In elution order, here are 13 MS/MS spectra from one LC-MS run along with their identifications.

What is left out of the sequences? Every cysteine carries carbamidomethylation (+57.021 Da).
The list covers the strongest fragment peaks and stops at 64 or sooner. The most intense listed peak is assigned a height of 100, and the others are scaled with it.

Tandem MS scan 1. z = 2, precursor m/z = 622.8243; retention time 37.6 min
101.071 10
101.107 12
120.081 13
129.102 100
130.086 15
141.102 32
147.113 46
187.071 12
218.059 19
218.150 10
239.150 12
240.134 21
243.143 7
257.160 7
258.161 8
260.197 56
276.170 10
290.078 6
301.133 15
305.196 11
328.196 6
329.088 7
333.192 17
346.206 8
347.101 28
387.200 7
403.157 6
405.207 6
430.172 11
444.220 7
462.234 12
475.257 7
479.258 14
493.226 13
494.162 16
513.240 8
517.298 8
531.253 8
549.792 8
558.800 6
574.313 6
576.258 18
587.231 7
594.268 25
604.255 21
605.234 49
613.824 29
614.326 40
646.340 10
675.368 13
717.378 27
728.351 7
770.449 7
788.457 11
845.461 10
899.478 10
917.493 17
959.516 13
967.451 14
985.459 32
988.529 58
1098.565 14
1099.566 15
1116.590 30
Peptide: EGVNKAEAADIK, probability 0.99
Identified fragments:
147.113 → y_1
260.197 → y_2
517.298 → y_5
646.340 → y_6
717.378 → y_7
959.516 → y_9
187.071 → b_2
728.351 → b_7
985.459 → b_10
129.102 → y_1-H2O
130.086 → y_1-NH3
549.792 → y_11-NH3++
967.451 → b_10-H2O
613.824 → p-H2O++
101.107 → immonium K
614.326 → p-H2O++ iso1
Apparently also in the isolation window: KQAELTVEQAK/2 at m/z 622.85, with y_2 218.150, b_2 257.160, b_3 328.196, y_3 346.206, y_6 675.368, b_8 899.478, y_8 917.493, y_9 988.529, y_10 1116.590

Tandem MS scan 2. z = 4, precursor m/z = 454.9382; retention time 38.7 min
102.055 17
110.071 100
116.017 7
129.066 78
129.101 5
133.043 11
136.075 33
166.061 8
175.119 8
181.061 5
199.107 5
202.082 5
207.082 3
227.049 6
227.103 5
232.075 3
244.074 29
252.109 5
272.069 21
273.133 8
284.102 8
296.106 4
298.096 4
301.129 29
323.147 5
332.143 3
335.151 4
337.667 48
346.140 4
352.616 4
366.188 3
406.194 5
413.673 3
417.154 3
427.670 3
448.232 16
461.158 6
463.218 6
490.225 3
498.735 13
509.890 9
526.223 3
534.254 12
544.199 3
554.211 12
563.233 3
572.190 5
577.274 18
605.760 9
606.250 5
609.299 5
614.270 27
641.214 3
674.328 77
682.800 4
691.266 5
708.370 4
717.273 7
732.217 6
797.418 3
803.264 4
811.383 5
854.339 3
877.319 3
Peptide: ECYHCAANHPELCR, probability 0.99
Identified fragments:
175.119 → y_1
335.151 → y_2
448.232 → y_3
577.274 → y_4
674.328 → y_5
337.667 → y_5++
811.383 → y_6
406.194 → y_6++
463.218 → y_7++
498.735 → y_8++
534.254 → y_9++
614.270 → y_10++
682.800 → y_11++
509.890 → y_12+++
563.233 → y_13+++
490.225 → y_8-NH3++
605.760 → y_10-NH3++
272.069 → b_2-H2O
572.190 → b_4-H2O
732.217 → b_5-H2O
803.264 → b_6-H2O
102.055 → a_1
606.250 → p+++
199.107 → internal-PE-CO
227.103 → internal-PE
232.075 → internal-CA
252.109 → internal-NH
273.133 → internal-YH-CO
298.096 → internal-HC
301.129 → internal-YH
323.147 → internal-ANH
417.154 → internal-CAAN
461.158 → internal-CYH
110.071 → immonium H
133.043 → immonium C(cam)
136.075 → immonium Y

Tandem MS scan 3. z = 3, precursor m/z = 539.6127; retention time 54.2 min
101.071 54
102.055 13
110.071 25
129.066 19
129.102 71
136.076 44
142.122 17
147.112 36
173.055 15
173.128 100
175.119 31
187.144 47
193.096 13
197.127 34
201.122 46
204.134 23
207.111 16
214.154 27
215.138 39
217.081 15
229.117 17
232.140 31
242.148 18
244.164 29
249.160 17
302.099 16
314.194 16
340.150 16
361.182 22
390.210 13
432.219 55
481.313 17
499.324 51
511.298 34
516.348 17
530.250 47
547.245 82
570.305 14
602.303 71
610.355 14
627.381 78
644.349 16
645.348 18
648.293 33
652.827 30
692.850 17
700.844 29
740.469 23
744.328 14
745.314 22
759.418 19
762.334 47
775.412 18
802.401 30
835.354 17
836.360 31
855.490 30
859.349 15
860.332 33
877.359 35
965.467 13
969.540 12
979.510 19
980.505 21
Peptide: KGLTVQIDNTDAEGR, probability 0.99
Identified fragments:
175.119 → y_1
232.140 → y_2
361.182 → y_3
432.219 → y_4
547.245 → y_5
648.293 → y_6
762.334 → y_7
877.359 → y_8
499.324 → b_5
627.381 → b_6
314.194 → b_6++
740.469 → b_7
855.490 → b_8
969.540 → b_9
744.328 → y_7-H2O
745.314 → y_7-NH3
859.349 → y_8-H2O
860.332 → y_8-NH3
481.313 → b_5-H2O
610.355 → b_6-NH3
101.071 → immonium Q
102.055 → immonium E

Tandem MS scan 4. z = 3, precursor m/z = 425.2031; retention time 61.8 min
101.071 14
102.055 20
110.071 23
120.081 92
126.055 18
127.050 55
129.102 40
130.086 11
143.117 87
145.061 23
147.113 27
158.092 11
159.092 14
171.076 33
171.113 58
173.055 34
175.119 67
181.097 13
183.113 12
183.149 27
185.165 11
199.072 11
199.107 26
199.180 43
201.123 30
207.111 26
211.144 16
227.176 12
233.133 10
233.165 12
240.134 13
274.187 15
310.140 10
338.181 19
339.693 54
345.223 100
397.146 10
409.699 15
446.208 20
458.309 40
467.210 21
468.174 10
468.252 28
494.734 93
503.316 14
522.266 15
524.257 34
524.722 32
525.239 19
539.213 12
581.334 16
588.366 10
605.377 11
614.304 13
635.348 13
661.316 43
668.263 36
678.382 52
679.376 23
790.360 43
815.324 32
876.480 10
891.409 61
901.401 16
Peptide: GDLPTEHWYR, probability 0.99
Identified fragments:
175.119 → y_1
338.181 → y_2
524.257 → y_3
661.316 → y_4
790.360 → y_5
891.409 → y_6
446.208 → y_6++
494.734 → y_7++
173.055 → b_2
158.092 → y_1-NH3
145.061 → a_2
102.055 → immonium E
110.071 → immonium H
159.092 → immonium W
Apparently also in the isolation window: DSGHAAEFIAVR/3 at m/z 424.88, with y_2 274.187, y_3 345.223, b_4 397.146, y_4 458.309, y_5 605.377, b_7 668.263, b_8 815.324

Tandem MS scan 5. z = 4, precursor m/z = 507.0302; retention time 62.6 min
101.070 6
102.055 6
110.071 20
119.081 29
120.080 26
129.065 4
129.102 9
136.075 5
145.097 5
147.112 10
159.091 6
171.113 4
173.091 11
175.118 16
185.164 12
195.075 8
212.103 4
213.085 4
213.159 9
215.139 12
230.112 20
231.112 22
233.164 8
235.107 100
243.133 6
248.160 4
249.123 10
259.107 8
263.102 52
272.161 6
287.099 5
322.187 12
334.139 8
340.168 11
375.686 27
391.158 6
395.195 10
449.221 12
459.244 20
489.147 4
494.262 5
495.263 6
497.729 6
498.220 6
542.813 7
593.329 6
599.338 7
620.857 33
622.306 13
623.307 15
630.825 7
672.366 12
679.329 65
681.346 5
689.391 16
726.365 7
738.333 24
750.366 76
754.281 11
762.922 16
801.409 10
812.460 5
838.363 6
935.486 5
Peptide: TQTAVFHGVGSRPVVSINR, probability 0.90
Identified fragments:
175.118 → y_1
542.813 → y_10++
620.857 → y_12++
689.391 → y_13++
762.922 → y_14++
812.460 → y_15++
599.338 → y_17+++
230.112 → b_2
212.103 → b_2-H2O
213.085 → b_2-NH3
101.070 → immonium Q
110.071 → immonium H
120.080 → immonium F

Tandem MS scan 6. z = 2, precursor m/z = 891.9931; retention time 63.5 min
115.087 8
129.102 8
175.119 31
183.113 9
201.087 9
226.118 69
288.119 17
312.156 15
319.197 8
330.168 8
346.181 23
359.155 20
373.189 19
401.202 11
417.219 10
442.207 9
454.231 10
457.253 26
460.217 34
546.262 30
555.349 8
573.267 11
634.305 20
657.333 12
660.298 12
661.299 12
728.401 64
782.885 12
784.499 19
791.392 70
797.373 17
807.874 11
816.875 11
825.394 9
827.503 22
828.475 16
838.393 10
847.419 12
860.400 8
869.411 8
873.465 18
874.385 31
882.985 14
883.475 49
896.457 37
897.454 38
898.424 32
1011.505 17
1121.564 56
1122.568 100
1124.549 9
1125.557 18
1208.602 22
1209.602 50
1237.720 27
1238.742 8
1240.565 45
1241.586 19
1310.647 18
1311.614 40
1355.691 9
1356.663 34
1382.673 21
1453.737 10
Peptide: VLDKVNAIIRDEQNR, probability 0.90
Identified fragments:
175.119 → y_1
417.219 → y_3
546.262 → y_4
728.401 → y_12++
555.349 → b_5
1237.720 → b_11
882.985 → p-H2O++
883.475 → p-NH3++
Apparently also in the isolation window: AEPQFSPQPAAAEPNAR/2 at m/z 890.93, with b_2 201.087, y_4 457.253, b_5 573.267, y_6 657.333, b_6 660.298, y_9 896.457, y_11 1121.564, y_12 1208.602

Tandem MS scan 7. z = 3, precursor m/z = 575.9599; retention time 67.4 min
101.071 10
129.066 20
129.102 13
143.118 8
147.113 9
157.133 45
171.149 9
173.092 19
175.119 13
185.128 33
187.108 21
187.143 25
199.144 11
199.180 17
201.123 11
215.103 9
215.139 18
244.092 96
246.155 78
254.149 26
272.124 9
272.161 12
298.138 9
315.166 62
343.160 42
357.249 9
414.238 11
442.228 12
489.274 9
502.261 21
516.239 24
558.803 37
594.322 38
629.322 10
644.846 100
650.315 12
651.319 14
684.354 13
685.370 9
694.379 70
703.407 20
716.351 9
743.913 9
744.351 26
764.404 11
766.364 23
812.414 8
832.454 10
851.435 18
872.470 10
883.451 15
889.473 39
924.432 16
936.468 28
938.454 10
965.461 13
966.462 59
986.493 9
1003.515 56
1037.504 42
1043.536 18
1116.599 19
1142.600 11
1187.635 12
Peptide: KPDLTEQAVDLPEDR, probability 0.90
Identified fragments:
175.119 → y_1
516.239 → y_4
629.322 → y_5
315.166 → y_5++
744.351 → y_6
684.354 → b_6
812.414 → b_7
883.451 → b_8
442.228 → b_8++
101.071 → immonium Q

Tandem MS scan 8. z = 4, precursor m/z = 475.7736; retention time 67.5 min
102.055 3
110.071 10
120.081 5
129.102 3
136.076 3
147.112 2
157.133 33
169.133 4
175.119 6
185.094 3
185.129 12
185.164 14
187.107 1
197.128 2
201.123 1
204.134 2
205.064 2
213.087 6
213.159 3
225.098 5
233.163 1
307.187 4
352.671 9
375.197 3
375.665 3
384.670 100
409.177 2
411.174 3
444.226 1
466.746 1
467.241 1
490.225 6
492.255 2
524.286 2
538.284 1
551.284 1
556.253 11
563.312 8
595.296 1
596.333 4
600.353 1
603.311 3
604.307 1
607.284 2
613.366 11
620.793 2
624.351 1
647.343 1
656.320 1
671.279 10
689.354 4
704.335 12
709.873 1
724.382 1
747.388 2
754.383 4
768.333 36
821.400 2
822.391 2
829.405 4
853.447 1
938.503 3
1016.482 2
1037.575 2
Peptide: LVLRPQEISNHPEVIR, probability 0.90
Identified fragments:
175.119 → y_1
613.366 → y_5
307.187 → y_5++
709.873 → y_12++
563.312 → y_14+++
596.333 → y_15+++
213.159 → b_2
524.286 → y_9-NH3++
233.163 → b_4-NH3++
185.164 → a_2
102.055 → immonium E
110.071 → immonium H
Apparently also in the isolation window: ALSHWPEIDAER/3 at m/z 475.24, with b_2 185.129, y_3 375.197, y_4 490.225, b_5 595.296, y_5 603.311, y_7 829.405

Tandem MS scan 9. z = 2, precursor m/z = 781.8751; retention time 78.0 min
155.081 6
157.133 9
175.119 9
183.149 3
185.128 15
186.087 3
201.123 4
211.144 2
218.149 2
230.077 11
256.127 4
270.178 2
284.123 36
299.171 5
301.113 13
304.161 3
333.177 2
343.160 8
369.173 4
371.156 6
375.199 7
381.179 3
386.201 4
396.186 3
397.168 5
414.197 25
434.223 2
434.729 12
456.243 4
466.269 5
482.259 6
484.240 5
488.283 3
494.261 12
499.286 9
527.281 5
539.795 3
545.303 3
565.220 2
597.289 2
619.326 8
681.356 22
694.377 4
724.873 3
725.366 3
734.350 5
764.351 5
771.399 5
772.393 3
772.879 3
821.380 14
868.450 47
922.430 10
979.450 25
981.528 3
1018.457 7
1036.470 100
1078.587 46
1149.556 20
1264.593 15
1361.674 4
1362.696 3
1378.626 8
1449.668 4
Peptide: IANDLGGTSDMLAER, probability 0.99
Identified fragments:
175.119 → y_1
304.161 → y_2
375.199 → y_3
488.283 → y_4
619.326 → y_5
734.350 → y_6
821.380 → y_7
922.430 → y_8
979.450 → y_9
1036.470 → y_10
1149.556 → y_11
1264.593 → y_12
1378.626 → y_13
1449.668 → y_14
185.128 → b_2
299.171 → b_3
414.197 → b_4
527.281 → b_5
1018.457 → y_10-H2O
396.186 → b_4-H2O
397.168 → b_4-NH3
157.133 → a_2
386.201 → a_4
499.286 → a_5
772.879 → p-H2O++
186.087 → internal-AN
230.077 → internal-ND
301.113 → internal-AND
343.160 → internal-NDL
Apparently also in the isolation window: ISPGEPLPPEGEIAR/2 at m/z 781.41, with b_2 201.123, b_5 484.240, y_5 545.303, b_7 694.377, y_7 771.399, y_8 868.450, y_10 1078.587

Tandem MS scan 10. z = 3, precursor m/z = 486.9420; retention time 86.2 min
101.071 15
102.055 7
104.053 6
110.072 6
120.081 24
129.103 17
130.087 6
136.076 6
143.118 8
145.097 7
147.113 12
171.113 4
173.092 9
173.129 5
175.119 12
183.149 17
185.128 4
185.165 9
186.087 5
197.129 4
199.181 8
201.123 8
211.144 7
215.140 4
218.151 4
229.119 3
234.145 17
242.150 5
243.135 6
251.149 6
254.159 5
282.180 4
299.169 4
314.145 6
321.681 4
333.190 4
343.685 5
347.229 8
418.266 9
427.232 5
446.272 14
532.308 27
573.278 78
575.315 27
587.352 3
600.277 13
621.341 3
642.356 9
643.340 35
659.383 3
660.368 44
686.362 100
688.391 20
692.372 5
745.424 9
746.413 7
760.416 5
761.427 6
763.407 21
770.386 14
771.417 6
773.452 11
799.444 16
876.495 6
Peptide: RPFGDLLQNALSK, probability 0.99
Identified fragments:
147.113 → y_1
234.145 → y_2
347.229 → y_3
418.266 → y_4
532.308 → y_5
660.368 → y_6
773.452 → y_7
254.159 → b_2
573.278 → b_5
686.362 → b_6
343.685 → b_6++
799.444 → b_7
129.103 → y_1-H2O
130.087 → y_1-NH3
201.123 → y_4-NH3++
642.356 → y_6-H2O
643.340 → y_6-NH3
321.681 → y_6-H2O++
185.128 → internal-AL
186.087 → internal-NA
229.119 → internal-DL
242.150 → internal-LQ
299.169 → internal-NAL
314.145 → internal-QNA
427.232 → internal-LQNA
101.071 → immonium Q
120.081 → immonium F

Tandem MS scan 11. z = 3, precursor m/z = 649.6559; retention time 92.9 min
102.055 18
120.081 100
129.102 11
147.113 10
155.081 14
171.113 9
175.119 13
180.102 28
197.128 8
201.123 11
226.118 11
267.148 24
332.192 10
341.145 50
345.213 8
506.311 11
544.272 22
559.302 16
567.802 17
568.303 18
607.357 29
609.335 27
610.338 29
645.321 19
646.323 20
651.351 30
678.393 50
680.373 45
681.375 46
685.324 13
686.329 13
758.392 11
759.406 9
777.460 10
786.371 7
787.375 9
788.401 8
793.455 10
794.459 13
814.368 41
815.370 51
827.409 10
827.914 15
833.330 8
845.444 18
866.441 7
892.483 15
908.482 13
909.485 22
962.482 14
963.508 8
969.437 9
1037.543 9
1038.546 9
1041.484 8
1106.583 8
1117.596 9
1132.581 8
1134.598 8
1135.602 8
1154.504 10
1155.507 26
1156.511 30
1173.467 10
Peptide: ERVNGEEPGADIASFLSR, probability 0.90
Identified fragments:
175.119 → y_1
609.335 → y_5
680.373 → y_6
793.455 → y_7
908.482 → y_8
685.324 → b_6
814.368 → b_7
1154.504 → b_11
102.055 → a_1
786.371 → a_7
226.118 → internal-PGA
341.145 → internal-PGAD
120.081 → immonium F
Apparently also in the isolation window: FFNQDKGFGFITPDGGAK/3 at m/z 649.32, with y_1 147.113, y_4 332.192, y_6 544.272, y_7 645.321, b_9 1041.484

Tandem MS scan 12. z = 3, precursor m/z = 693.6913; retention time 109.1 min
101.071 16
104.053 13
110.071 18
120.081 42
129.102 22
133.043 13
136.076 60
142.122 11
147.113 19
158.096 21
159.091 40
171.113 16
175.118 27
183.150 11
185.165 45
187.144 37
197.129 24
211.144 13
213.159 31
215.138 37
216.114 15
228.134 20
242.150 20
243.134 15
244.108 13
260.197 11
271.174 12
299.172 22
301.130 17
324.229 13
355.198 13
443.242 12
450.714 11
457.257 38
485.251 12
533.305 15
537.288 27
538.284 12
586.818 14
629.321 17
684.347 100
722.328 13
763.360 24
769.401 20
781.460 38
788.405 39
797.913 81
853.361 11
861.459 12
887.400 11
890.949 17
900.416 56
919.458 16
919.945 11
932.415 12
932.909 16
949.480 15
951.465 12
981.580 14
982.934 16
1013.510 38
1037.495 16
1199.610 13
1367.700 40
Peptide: AGLGWGGLPASVIHDDLTSGR, probability 0.99
Identified fragments:
175.118 → y_1
533.305 → y_5
763.360 → y_7
900.416 → y_8
450.714 → y_8++
1013.510 → y_9
1199.610 → y_11
1367.700 → y_13
684.347 → y_13++
769.401 → y_15++
797.913 → y_16++
890.949 → y_17++
919.458 → y_18++
242.150 → b_3
299.172 → b_4
485.251 → b_5
949.480 → b_11-H2O
101.071 → a_2
271.174 → a_4
457.257 → a_5
171.113 → internal-GL
183.150 → internal-LP-CO
185.165 → internal-VI-CO
187.144 → internal-LT-CO
197.129 → internal-LT-H2O
211.144 → internal-LP
213.159 → internal-VI
215.138 → internal-LT
216.114 → internal-GW-CO
228.134 → internal-GLG
244.108 → internal-GW
301.130 → internal-GWG
355.198 → internal-PASV
110.071 → immonium H
159.091 → immonium W

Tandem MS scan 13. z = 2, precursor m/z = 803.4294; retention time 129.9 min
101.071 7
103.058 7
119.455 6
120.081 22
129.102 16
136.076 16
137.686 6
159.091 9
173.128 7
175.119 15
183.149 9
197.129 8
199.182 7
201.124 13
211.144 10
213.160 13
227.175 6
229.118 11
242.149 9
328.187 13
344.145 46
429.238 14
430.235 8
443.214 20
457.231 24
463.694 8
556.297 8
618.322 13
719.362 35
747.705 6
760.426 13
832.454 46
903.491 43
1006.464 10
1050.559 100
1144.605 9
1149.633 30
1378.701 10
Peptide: IDDLVFAITSDAAVR, probability 0.99
Identified fragments:
175.119 → y_1
618.322 → y_6
719.362 → y_7
832.454 → y_8
903.491 → y_9
1050.559 → y_10
1149.633 → y_11
229.118 → b_2
344.145 → b_3
457.231 → b_4
556.297 → b_5
201.124 → a_2
429.238 → a_4
213.160 → internal-LV
242.149 → internal-AAV
328.187 → internal-DLV
443.214 → internal-DDLV
120.081 → immonium F

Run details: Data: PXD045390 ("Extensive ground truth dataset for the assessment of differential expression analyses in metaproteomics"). Peptides were produced with trypsin as the protease. For these measurements the instrument was Orbitrap Exploris 480 and fragmentation was done by HCD.